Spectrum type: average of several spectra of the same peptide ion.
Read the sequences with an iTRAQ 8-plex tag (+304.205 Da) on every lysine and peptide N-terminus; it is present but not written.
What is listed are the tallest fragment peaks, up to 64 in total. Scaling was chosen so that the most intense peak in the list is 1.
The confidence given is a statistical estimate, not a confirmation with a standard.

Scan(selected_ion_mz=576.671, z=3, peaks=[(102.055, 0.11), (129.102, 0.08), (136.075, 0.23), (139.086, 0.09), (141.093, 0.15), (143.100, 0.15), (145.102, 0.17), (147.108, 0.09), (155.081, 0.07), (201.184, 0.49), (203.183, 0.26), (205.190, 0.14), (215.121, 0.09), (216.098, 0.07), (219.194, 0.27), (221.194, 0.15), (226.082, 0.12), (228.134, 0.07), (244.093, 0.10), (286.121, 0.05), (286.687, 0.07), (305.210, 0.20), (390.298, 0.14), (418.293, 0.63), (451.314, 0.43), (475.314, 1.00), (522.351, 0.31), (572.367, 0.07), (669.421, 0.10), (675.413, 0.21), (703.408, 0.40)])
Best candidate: IGPMLNEFAK
Assignment confidence: confident
Modifications: only the fixed ones
Formula: C65[13C]14H130N18[15N]2O20S
Calculated monoisotopic mass: 1726.9901 Da
Share of listed intensity explained: 63%
Protein match: GDSL esterase/lipase ESM1 (ESM1, Q9LJG3)
Organism: Arabidopsis thaliana
Assigned peaks:
451.314 y1 +K
522.351 y2 +A
669.421 y3 +F
418.293 b1 +I
475.314 b2 +G
572.367 b3 +P
703.408 b4 +M
390.298 a1
675.413 a4
155.081 int. GP
216.098 int. NE-CO
226.082 int. NE-H2O
228.134 int. LN
244.093 int. NE
286.121 int. GPM
102.055 imm. E
305.210 intact tag

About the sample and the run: The sample is from Arabidopsis thaliana. Ion dissociation was performed by HCD.